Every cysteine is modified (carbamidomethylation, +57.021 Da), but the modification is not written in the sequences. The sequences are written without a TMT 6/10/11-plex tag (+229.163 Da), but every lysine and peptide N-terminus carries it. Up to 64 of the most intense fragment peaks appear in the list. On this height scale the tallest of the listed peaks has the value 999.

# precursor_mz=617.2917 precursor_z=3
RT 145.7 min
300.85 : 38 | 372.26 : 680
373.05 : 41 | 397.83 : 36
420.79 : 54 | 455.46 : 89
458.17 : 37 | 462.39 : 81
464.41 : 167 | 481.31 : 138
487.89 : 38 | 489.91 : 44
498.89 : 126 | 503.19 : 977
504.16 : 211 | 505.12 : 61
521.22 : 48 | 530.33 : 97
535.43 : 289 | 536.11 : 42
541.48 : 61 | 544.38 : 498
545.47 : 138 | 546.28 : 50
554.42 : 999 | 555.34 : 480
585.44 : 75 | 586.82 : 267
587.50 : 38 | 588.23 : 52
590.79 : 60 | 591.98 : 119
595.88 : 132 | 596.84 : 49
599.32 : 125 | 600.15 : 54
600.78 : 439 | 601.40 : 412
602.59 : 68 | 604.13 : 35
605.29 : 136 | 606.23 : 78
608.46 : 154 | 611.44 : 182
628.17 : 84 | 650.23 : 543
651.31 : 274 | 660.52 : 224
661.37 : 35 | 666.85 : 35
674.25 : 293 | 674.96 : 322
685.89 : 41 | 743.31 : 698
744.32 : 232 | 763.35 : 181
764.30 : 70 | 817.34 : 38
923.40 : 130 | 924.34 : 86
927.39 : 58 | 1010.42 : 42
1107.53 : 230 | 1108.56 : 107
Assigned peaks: b4²⁺ = 372.26; b5²⁺ = 420.79; y7²⁺ = 462.39; b6²⁺ = 464.41; b2 = 481.31; y4 = 503.19; y4+i = 504.16; b7-H2O²⁺ = 535.43; b7²⁺ = 544.38; y9²⁺ = 554.42; b8-H2O²⁺ = 591.98; b8²⁺ = 600.78; b3 = 628.17; y5 = 650.23; y5+i = 651.31; b9²⁺ = 674.25; b4 = 743.31; b4+i = 744.32; y6 = 763.35; y6+i = 764.30; y7 = 923.40; y7+i = 924.34; b6 = 927.39; y8 = 1010.42; y9 = 1107.53; y9+i = 1108.56
Candidate peptides:
* NHFDPSCLFPACR, probability 0.99
PTMs: only the fixed ones
Error: -3.8 ppm
Intensity explained: 66%
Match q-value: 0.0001
From protein: Carbonic anhydrase 3 (Ca3, P14141)
Position in protein: 176-188
Species: Rattus norvegicus
Observed mass: 1848.853 Da
Specificity: one end was not made by the enzyme

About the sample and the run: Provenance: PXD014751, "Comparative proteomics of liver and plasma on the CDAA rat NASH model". Species of origin: Rattus norvegicus. The sample: strain: Han Wistar (RjHan:WI); time: 12 weeks on diet; diet: CDAA and CSAA animals mixed in one TMT plex. enzyme=trypsin. Spectra were recorded on Orbitrap Fusion Lumos using CID fragmentation. Fragment tolerance: 0.5 m/z.